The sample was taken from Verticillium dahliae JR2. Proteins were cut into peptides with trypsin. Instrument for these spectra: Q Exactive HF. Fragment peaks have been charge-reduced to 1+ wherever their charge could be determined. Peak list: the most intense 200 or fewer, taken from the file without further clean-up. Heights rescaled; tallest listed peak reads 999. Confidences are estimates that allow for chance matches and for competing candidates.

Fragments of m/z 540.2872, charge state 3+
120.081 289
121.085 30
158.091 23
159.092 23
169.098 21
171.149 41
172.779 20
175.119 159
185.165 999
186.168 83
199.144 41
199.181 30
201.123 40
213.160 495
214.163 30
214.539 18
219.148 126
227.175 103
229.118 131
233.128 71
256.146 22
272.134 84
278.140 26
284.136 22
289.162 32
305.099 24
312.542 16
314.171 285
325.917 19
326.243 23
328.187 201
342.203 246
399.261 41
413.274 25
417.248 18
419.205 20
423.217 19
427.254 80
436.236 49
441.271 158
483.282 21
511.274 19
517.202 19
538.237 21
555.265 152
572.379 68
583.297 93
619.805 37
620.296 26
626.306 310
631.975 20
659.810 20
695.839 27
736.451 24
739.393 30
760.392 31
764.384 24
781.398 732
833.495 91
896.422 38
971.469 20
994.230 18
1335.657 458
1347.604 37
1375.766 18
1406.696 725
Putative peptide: VIAPWRDPTFFNR
Match confidence: 0.99
Mods: none
Formula: C77H111N21O18
Matched intensity: 63%
Protein match: Argininosuccinate synthase (BJF96_g8571, A0A2J8D106)
Residues: 142-154
Observed mass: 1617.840 Da
Assignments:
185.165 → a2
781.398 → y6
1406.696 → y11
213.160 → b2
1335.657 → y10
120.081 → Imm-F
175.119 → y1
555.265 → int(PWRD)
583.297 → y4
272.134 → y2-NH3
186.168 → a2 M+1
896.422 → y7
619.805 → y9 2+
289.162 → y2
760.392 → y12 2+
121.085 → Imm-F M+1
214.163 → b2 M+1
158.091 → y1-NH3
159.092 → Imm-W
169.098 → int(AP)
419.205 → y3-NH3
511.274 → int(APWR)